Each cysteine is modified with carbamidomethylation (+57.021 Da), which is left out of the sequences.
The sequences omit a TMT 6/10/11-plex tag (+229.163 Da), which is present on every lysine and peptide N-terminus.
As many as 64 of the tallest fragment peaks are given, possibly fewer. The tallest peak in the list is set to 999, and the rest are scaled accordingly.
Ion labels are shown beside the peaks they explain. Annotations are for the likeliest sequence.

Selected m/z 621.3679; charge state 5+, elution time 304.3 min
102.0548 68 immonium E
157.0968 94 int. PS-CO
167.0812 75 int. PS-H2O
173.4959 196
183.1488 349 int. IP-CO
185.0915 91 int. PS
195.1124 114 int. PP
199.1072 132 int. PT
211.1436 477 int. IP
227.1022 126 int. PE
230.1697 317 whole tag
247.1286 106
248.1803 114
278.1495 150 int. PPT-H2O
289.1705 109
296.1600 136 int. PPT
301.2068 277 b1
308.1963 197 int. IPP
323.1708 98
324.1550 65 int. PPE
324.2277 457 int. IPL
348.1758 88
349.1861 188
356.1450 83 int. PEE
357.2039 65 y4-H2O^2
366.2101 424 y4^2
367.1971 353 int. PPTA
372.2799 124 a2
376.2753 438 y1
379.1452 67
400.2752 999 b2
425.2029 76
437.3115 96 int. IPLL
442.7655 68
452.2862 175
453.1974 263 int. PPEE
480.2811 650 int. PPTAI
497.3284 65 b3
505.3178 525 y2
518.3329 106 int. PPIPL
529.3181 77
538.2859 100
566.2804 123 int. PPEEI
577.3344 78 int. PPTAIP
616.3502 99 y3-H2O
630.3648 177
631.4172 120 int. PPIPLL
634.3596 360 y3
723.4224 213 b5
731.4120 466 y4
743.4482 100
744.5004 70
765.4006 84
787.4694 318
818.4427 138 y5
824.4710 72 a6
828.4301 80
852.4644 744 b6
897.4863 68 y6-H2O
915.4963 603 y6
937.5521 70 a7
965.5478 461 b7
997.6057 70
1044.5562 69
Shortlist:
1) AVPPEEIPPTAIPPIPLLLPSPEEK (0.99)
PTMs: only the fixed ones; Theoretical neutral mass: 3101.8034 Da; Precursor error: -0.1 ppm; Species: Sus scrofa

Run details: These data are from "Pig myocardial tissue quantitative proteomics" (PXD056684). Sample organism: Sus scrofa domesticus. Sample details: strain: Large White; material: myocardial tissue. Proteolytic enzyme: trypsin. The fragmentation method was HCD, and the measurements were made on Orbitrap Fusion.